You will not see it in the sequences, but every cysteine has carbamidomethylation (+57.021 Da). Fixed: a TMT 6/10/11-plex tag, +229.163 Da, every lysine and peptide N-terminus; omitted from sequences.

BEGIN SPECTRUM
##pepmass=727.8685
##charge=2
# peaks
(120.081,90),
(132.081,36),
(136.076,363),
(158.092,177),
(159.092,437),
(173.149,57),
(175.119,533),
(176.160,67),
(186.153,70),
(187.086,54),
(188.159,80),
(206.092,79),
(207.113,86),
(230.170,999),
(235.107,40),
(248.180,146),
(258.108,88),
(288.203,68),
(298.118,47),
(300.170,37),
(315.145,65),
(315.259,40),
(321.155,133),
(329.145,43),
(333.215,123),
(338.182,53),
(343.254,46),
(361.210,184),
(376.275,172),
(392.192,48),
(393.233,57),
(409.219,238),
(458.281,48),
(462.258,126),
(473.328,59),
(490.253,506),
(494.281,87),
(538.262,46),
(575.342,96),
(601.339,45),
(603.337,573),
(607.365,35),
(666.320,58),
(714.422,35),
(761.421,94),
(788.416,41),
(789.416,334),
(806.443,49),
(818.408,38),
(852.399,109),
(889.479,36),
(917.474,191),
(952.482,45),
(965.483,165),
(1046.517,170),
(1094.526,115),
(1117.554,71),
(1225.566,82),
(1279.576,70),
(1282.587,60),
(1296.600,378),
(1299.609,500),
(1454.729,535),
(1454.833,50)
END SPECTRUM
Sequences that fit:
  MELWQEAYR: 0.99
Mass error: -0.2 ppm | Backbone bonds with an ion: 8 of 8 | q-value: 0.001 | Measured neutral mass: 1453.722 Da | Stretches of unproven order: none
Explained peaks: 175.119 is y1; 338.182 is y2; 409.219 is y3; 538.262 is y4; 666.320 is y5; 852.399 is y6; 965.483 is y7; 1094.526 is y8; 361.210 is b1; 490.253 is b2; 603.337 is b3; 789.416 is b4; 917.474 is b5; 1046.517 is b6; 1117.554 is b7; 158.092 is y1-NH3; 321.155 is y2-NH3; 392.192 is y3-NH3; 333.215 is a1; 462.258 is a2; 575.342 is a3; 761.421 is a4; 889.479 is a5; 1454.729 is precursor; 207.113 is internal AY-CO; 235.107 is internal AY; 258.108 is internal QE; 300.170 is internal LW; 315.145 is internal WQ; 329.145 is internal QEA; 136.076 is imm(Y); 159.092 is imm(W); 230.170 is tag ion

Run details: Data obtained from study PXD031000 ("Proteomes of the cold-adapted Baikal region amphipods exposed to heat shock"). Protease: trypsin. Spectra from Q Exactive. Charge deconvolution was applied to those fragments whose charge was readable.